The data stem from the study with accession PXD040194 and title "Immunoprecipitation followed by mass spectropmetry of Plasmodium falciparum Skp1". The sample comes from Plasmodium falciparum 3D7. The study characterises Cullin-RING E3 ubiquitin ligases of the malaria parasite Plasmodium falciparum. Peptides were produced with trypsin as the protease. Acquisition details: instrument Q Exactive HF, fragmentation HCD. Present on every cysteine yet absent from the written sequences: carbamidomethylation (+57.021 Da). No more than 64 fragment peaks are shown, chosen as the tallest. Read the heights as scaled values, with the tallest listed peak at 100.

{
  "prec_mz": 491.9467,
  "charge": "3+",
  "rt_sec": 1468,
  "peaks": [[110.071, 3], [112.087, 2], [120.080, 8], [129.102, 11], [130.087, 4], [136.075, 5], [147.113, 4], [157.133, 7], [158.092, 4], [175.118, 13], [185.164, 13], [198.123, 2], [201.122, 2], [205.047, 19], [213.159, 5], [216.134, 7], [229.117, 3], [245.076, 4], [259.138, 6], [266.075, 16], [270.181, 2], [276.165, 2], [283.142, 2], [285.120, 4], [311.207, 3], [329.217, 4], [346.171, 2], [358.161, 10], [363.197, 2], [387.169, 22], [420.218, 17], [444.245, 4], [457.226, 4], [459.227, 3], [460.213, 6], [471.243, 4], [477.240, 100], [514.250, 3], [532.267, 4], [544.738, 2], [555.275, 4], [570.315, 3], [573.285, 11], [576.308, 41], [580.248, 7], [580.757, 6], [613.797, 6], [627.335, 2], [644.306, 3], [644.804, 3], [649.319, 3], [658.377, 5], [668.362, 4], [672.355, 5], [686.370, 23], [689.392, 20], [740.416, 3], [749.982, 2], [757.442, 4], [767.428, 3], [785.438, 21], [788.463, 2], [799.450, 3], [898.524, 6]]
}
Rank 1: SKIDEIVLVGGSTR
Reliability: 0.99
Modifications: none
Formula: C63H112N18O22
Precursor error: -1.1 ppm
Share of listed intensity explained: 70%
Bond coverage: 12 of 13
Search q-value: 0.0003
Measured neutral mass: 1472.818 Da
Fragment assignments: 112.087: R-NH3 immonium | 158.092: y1-NH3+ | 175.118: y1+ | 185.164: int(IV-CO) | 198.123: b2-H2O+ | 201.122: int(ID-CO) | 213.159: int(IV) | 216.134: b2+ | 229.117: int(ID) | 245.076: int(DE) | 259.138: y2-NH3+ | 270.181: int(LVG) | 276.165: y2+ | 311.207: b3-H2O+ | 329.217: b3+ | 346.171: y3-NH3+ | 358.161: int(IDE) | 363.197: y3+ | 420.218: y4+ | 444.245: b4+ | 457.226: int(DEIV) | 459.227: y5-H2O+ | 460.213: y5-NH3+ | 471.243: int(IDEI) | 477.240: y5+ | 555.275: b5-H2O+ | 573.285: b5+ | 576.308: y6+ | 658.377: a6+ | 668.362: b6-H2O+ | 686.370: b6+ | 689.392: y7+ | 757.442: a7+ | 767.428: b7-H2O+ | 785.438: b7+ | 788.463: y8+ | 898.524: b8+